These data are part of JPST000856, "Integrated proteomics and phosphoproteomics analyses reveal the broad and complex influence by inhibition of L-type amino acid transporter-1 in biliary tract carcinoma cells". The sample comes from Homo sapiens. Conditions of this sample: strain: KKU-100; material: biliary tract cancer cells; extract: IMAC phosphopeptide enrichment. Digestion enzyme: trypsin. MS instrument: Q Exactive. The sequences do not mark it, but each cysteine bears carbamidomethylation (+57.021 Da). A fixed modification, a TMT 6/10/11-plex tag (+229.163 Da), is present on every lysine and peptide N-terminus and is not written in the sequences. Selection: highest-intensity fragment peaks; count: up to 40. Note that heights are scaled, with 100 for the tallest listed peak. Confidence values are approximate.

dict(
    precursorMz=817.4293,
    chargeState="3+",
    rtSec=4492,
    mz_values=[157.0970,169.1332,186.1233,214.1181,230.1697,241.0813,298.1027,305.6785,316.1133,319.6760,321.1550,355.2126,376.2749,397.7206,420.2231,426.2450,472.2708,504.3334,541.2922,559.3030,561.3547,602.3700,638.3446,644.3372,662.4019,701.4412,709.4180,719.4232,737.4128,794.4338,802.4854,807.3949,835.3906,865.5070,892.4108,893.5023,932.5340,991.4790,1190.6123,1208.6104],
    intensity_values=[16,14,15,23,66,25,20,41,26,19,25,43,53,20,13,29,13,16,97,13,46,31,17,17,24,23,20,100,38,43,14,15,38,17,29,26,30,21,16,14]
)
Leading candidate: GAGGS[+79.9663]PVGVEEGLVNVGTGQK (confidence 99%)
PTMs: phosphorylation on S5
Elemental formula: C96[13C]8H175N26[15N]2O37P
Precursor error: +1.7 ppm
Intensity explained: 67%
Bonds covered: 10 of 20
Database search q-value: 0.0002
Source protein: Retinoic acid-induced protein 1 (RAI1, Q7Z5J4)
Location: 1370-1390
Species: Homo sapiens
Precursor neutral mass: 2449.266 Da
Order not fixed by the main ion series: G1-G4, S5-V7, E10-V14, N15-V16
Interpreted peaks:
int(VG): 157.0970
int(VN-CO): 186.1233
int(VN): 214.1181
cleaved tag: 230.1697
int(EEG-H2O): 298.1027
int(EEG): 316.1133
y1: 376.2749
b4: 472.2708
y2: 504.3334
b5-H3PO4: 541.2922
y3: 561.3547
b6-H3PO4: 638.3446
y4: 662.4019
y5: 719.4232
b7-H3PO4: 737.4128
b8-H3PO4: 794.4338
a7: 807.3949
b7: 835.3906
b8: 892.4108
b9-H3PO4: 893.5023
y7: 932.5340
b9: 991.4790
b12-H3PO4: 1208.6104